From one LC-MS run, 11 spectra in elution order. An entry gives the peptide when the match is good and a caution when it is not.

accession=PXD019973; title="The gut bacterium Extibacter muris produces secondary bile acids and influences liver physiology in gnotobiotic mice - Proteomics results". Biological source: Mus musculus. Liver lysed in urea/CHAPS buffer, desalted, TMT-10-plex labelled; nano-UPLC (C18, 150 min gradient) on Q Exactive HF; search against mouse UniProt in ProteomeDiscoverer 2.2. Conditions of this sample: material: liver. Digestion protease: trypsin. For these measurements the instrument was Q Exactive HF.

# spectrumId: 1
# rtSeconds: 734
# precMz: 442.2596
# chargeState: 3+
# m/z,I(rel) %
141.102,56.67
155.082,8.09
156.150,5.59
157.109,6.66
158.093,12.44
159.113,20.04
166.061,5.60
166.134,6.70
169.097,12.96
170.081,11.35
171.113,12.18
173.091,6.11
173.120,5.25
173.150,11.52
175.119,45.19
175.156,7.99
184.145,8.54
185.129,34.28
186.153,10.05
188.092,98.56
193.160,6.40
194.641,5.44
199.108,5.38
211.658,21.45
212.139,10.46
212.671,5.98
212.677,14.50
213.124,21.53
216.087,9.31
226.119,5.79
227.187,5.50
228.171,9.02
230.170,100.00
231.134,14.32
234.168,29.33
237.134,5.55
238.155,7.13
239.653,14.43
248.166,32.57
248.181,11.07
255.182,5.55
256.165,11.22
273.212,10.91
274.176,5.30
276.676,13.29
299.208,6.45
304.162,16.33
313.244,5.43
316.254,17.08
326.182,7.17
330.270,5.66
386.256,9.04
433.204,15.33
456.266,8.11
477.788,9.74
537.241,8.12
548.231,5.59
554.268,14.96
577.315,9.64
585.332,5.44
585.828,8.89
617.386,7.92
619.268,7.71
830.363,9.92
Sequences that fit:
#1 RPQGDK(+229.16)APAR	65%
Peak assignments: {"y1": 175.12, "y5^2": 386.26, "b5": 554.27, "b6^2": 456.27, "y1-18": 157.11, "y1-17": 158.09, "y3-17": 326.18, "b2-17": 237.13, "b5-17": 537.24, "whole tag": 230.17}

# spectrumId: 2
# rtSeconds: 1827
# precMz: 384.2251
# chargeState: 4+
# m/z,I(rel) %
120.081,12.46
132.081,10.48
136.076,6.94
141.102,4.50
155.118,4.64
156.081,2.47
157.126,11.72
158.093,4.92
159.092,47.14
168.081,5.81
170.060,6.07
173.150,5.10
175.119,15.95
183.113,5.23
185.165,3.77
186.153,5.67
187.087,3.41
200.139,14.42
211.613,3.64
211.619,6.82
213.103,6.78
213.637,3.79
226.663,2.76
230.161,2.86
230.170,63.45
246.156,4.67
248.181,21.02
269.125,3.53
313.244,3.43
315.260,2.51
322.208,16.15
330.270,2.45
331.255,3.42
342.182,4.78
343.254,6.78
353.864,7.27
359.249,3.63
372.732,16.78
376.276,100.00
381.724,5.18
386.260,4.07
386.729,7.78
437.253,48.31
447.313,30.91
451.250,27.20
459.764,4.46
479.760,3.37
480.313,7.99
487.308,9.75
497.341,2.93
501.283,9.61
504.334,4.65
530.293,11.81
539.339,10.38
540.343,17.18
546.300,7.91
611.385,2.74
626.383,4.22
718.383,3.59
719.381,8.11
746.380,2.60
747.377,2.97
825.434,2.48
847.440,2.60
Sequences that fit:
#1 (+229.16)-KEREEWAK(+229.16)	65%
#2 K(+229.16)EREEWAK(+229.16)	25%
The fragments leave the site open.
Peak assignments (first sequence): {"y1": 376.28, "y2": 447.31, "y4^2": 381.72, "b2": 487.31, "b3^2": 322.21, "b4^2": 386.73, "b5^2": 451.25, "y1-17": 359.25, "b3-17": 626.38, "a1": 330.27, "imm W": 159.09, "whole tag": 230.17}

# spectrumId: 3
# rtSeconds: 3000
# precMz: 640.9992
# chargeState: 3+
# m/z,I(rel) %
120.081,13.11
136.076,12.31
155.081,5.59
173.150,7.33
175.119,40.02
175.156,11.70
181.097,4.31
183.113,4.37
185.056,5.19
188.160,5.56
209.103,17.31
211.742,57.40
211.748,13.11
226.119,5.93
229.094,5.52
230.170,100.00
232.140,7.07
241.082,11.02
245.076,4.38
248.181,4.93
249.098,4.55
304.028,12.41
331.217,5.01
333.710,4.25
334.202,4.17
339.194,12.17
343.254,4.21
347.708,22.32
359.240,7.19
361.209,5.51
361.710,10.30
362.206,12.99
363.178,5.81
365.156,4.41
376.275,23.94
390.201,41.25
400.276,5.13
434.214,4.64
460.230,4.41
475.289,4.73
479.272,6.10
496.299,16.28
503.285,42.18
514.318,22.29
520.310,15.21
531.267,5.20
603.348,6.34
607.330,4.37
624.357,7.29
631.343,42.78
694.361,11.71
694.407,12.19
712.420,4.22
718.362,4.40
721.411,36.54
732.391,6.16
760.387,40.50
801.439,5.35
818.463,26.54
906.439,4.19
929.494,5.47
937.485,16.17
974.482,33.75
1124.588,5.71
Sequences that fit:
#1 (+229.16)-C(+57.02)LQEVDEPPQHALR	99%
Precursor error: +1.6 ppm
Peak assignments: {"y1": 175.12, "y3": 359.24, "y4": 496.30, "y5": 624.36, "y6": 721.41, "y6^2": 361.21, "y7": 818.46, "b1": 390.20, "b2": 503.29, "b3": 631.34, "b4": 760.39, "b6": 974.48, "y4-17": 479.27, "y5-17": 607.33, "y7-17": 801.44, "y8-18": 929.49, "a1": 362.21, "a2": 475.29, "a3": 603.35, "a4": 732.39, "internal-HA": 209.10, "internal-PQ": 226.12, "internal-DE": 245.08, "internal-PQH": 363.18, "internal-PQHA": 434.21, "internal-PPQH": 460.23, "internal-PPQHA": 531.27, "whole tag": 230.17}

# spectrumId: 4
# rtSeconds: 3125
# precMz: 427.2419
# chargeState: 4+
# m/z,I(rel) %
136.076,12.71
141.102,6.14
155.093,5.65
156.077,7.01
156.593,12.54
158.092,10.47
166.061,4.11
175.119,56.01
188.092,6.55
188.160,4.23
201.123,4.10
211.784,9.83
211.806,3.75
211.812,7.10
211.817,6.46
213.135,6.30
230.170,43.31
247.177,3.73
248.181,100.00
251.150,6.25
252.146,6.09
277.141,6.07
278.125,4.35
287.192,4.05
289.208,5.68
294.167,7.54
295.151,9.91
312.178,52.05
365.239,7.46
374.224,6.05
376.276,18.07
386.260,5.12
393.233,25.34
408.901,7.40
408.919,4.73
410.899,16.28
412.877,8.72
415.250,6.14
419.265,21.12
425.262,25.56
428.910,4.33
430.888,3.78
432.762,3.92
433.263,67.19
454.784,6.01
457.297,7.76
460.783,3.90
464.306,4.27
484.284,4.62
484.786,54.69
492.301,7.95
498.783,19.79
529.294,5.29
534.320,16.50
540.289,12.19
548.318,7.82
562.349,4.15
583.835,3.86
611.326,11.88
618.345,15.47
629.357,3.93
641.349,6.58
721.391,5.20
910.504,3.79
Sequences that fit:
#1 (+229.16)-MM(+15.99)K(+229.16)DLEGLHR isolated at M+2	50%
#2 (+229.16)-M(+15.99)MK(+229.16)DLEGLHR isolated at M+2	45%
The fragments leave the site open.
Peak assignments (first sequence): {"y1": 175.12, "y2": 312.18, "y2^2": 156.59, "y3": 425.26, "y3^2": 213.14, "y5": 611.33, "y1-17": 158.09, "y2-18": 294.17, "y2-17": 295.15, "whole tag": 230.17}

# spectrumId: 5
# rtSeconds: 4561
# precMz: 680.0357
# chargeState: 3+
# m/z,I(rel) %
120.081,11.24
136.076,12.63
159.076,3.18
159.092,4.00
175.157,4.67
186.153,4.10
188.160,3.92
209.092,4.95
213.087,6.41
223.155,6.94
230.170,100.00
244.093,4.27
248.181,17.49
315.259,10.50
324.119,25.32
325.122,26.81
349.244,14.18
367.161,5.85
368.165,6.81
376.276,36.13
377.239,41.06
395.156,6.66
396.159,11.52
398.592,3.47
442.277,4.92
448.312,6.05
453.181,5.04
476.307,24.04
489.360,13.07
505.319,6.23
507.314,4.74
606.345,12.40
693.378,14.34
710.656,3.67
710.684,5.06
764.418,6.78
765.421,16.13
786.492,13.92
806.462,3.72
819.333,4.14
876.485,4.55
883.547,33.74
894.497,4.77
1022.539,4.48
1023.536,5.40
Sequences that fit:
#1 (+229.16)-DTWPPAC(+57.02)PPLEPAK(+229.16) isolated at M+1	50%
Peak assignments: {"y1": 376.28, "y5": 786.49, "y6": 883.55, "y6^2": 442.28, "imm W": 159.09, "whole tag": 230.17}

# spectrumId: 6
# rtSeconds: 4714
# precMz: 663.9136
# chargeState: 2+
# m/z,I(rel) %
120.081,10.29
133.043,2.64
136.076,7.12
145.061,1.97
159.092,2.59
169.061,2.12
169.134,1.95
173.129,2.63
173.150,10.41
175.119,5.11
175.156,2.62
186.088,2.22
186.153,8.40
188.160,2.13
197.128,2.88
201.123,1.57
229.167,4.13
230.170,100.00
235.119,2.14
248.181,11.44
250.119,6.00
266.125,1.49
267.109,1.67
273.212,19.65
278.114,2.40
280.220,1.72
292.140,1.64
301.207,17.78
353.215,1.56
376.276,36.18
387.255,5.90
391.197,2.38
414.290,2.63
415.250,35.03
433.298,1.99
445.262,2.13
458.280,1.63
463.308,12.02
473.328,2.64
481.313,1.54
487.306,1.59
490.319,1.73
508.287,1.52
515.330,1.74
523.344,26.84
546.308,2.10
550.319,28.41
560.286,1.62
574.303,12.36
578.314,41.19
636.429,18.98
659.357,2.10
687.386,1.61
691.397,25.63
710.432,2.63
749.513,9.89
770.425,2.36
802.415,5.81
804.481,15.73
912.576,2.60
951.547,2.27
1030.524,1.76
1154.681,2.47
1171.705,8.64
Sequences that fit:
#1 (+229.16)-ANYILFK(+229.16)	99%
Precursor error: +1.0 ppm
Peak assignments: {"y1": 376.28, "y2": 523.34, "y3": 636.43, "y4": 749.51, "y5": 912.58, "b1": 301.21, "b2": 415.25, "b3": 578.31, "b4": 691.40, "b5": 804.48, "b6": 951.55, "a1": 273.21, "a2": 387.26, "a3": 550.32, "internal-NY-28": 250.12, "internal-NY": 278.11, "internal-NYI": 391.20, "imm F": 120.08, "imm Y": 136.08, "whole tag": 230.17}

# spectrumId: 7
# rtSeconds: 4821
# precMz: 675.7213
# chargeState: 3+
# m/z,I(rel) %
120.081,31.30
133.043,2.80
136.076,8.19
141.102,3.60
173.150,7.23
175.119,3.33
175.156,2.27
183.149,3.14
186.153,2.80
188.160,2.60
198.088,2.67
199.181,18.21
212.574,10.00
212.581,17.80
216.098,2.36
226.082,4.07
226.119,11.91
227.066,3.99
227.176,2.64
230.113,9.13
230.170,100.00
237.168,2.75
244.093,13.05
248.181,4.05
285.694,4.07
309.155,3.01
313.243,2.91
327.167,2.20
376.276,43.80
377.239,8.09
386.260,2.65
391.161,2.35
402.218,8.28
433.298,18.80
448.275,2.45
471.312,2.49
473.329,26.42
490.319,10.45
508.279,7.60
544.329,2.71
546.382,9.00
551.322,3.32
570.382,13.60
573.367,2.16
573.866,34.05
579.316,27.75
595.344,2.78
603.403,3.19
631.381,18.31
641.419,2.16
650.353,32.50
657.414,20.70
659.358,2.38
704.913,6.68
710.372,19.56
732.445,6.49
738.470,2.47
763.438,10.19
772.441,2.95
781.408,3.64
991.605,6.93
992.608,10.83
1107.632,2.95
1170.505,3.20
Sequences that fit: no confident match

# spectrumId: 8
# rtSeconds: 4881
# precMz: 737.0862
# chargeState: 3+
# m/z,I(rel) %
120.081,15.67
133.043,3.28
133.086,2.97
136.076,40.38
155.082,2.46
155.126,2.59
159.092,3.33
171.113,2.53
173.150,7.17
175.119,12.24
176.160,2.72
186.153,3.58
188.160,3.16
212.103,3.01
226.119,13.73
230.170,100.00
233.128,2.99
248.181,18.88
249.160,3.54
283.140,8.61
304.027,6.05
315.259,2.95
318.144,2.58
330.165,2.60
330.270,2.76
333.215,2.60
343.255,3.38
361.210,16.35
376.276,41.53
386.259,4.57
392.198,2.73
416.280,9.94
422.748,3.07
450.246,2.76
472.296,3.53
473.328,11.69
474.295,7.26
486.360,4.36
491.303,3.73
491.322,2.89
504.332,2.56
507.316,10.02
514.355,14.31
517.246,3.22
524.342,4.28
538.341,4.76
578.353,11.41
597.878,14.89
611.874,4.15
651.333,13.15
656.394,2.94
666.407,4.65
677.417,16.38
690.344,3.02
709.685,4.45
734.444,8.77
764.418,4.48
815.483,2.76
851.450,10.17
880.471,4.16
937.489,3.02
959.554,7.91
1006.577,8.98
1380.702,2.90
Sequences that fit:
#1 (+229.16)-KGVYLTDIMPQGVAMK(+229.16)	45%
#2 K(+229.16)GVYLTDIMPQGVAMK(+229.16)	40%
The fragments leave the site open.
Peak assignments (first sequence): {"y1": 376.28, "y2": 507.32, "y3": 578.35, "y5": 734.44, "y7": 959.55, "b3": 514.36, "b4": 677.42, "b7": 1006.58, "a1": 330.27, "a3": 486.36, "internal-PQG": 283.14, "internal-LTD": 330.17, "imm Y": 136.08, "whole tag": 230.17}

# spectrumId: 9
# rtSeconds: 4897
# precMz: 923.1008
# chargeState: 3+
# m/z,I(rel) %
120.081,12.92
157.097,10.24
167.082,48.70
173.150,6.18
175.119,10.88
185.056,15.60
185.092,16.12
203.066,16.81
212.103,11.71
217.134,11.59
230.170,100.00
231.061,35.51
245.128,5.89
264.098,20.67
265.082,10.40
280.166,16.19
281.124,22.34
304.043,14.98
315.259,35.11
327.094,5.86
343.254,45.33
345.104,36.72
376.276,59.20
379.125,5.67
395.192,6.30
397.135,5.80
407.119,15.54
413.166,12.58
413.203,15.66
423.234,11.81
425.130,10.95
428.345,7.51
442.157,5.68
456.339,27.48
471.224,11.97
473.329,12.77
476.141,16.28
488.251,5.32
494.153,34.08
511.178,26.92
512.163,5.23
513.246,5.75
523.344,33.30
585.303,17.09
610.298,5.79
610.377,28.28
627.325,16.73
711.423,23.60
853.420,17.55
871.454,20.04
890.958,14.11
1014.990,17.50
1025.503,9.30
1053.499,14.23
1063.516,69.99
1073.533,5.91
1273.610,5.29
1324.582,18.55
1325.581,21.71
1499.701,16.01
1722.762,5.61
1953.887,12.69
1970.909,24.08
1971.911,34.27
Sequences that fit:
#1 DDNPSLPPFERPEAEAMC(+57.02)TSFK(+229.16)	99%
Precursor error: -1.0 ppm
Peak assignments: {"y1": 376.28, "y2": 523.34, "y3": 610.38, "y4": 711.42, "y5": 871.45, "y7": 1073.53, "y9": 1273.61, "y11": 1499.70, "y15^2": 1014.99, "y16^2": 1063.52, "b2": 231.06, "b3": 345.10, "b4": 442.16, "b3-18": 327.09, "b4-17": 425.13, "b5-18": 511.18, "b5-17": 512.16, "a2": 203.07, "internal-PPFE": 471.22, "internal-PPFER": 627.33, "imm F": 120.08, "whole tag": 230.17}

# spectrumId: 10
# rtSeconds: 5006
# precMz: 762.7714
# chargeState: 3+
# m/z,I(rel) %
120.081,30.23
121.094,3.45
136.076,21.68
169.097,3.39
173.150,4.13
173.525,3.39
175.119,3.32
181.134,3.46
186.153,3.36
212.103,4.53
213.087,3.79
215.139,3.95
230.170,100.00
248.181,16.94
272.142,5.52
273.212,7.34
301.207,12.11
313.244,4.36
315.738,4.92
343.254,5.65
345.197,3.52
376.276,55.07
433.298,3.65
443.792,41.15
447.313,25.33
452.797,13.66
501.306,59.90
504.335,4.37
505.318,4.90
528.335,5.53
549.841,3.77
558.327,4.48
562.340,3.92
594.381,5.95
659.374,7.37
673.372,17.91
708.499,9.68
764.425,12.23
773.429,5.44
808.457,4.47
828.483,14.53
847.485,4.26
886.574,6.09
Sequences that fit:
#1 (+229.16)-AK(+229.16)LDN(+0.98)NTELSFFAK(+229.16)	90%
#2 (+229.16)-AK(+229.16)LDNN(+0.98)TELSFFAK(+229.16)	5%
The fragments leave the site open.
Precursor error: +2.1 ppm
Peak assignments (first sequence): {"y1": 376.28, "y2": 447.31, "y3": 594.38, "y5": 828.48, "b1": 301.21, "b4": 886.57, "b4^2": 443.79, "b5^2": 501.31, "b6^2": 558.33, "b8^2": 673.37, "b10^2": 773.43, "b10-18^2": 764.43, "a1": 273.21, "imm F": 120.08, "whole tag": 230.17}

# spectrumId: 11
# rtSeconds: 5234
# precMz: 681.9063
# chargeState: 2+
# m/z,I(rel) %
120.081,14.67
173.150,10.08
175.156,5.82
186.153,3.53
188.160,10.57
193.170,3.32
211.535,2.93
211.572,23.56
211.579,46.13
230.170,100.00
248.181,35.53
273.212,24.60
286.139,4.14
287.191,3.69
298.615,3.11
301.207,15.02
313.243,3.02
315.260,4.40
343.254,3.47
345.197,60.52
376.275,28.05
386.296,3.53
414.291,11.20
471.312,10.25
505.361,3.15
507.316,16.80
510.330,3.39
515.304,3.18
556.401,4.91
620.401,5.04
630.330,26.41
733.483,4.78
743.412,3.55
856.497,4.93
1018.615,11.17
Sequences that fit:
#1 (+229.16)-N(+0.98)GIDLLMK(+229.16)	99%
Precursor error: -1.0 ppm
Peak assignments: {"y1": 376.28, "y2": 507.32, "y3": 620.40, "y4": 733.48, "y7": 1018.62, "b1": 345.20, "b3": 515.30, "b4": 630.33, "b5": 743.41, "b6": 856.50, "internal-GID": 286.14, "whole tag": 230.17}